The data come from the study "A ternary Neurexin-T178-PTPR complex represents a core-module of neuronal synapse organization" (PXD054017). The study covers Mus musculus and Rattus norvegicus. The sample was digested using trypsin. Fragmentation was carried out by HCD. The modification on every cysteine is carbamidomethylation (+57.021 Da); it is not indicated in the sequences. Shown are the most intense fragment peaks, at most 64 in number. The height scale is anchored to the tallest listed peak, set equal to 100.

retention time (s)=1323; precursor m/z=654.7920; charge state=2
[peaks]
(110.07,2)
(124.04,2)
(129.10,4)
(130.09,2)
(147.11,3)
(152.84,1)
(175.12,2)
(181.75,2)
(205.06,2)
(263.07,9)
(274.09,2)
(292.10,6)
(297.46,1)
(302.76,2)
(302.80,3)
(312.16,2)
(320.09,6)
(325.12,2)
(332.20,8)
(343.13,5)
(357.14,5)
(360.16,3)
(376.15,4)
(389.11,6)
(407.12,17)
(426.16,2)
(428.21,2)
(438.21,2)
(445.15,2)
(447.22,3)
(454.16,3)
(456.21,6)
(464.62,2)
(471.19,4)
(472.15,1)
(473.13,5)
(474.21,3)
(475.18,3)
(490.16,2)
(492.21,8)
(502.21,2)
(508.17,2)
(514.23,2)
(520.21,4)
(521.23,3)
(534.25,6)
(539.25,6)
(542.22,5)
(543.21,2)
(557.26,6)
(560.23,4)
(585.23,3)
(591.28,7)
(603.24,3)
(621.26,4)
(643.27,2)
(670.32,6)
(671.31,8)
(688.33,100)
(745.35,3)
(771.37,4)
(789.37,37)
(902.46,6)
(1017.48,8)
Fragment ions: 147.11 = y_1 +K; 332.20 = y_3 +NA; 447.22 = y_4 +D; 534.25 = y_5 +S; 591.28 = y_6 +G; 688.33 = y_7 +P; 789.37 = y_8 +T; 902.46 = y_9 +L; 1017.48 = y_10 +D; 292.10 = b_3 +SGM[Oxidation]; 407.12 = b_4 +D; 520.21 = b_5 +L; 621.26 = b_6 +T; 129.10 = y_1-H2O; 130.09 = y_1-NH3; 670.32 = y_7-H2O; 671.31 = y_7-NH3; 771.37 = y_8-H2O; 274.09 = b_3-H2O; 343.13 = b_4-CH4SO; 389.11 = b_4-H2O; 456.21 = b_5-CH4SO; 557.26 = b_6-CH4SO; 603.24 = b_6-H2O; 492.21 = a_5; 205.06 = internal-GM[Oxidation]; 263.07 = internal-M[Oxidation]D; 320.09 = internal-GM[Oxidation]D; 357.14 = internal-PGSD; 376.15 = internal-M[Oxidation]DL; 471.19 = internal-PGSDN; 542.22 = internal-PGSDNA
Suggested sequence: SGM[Oxidation]DLTPGSDNAK
Assignment confidence: very strong
Chemical formula: C51H85N15O23S; Monoisotopic mass: 1307.5663 Da; Mass error: +2.4 ppm; Explained intensity: 80%; Cleavages seen: 9 of 12; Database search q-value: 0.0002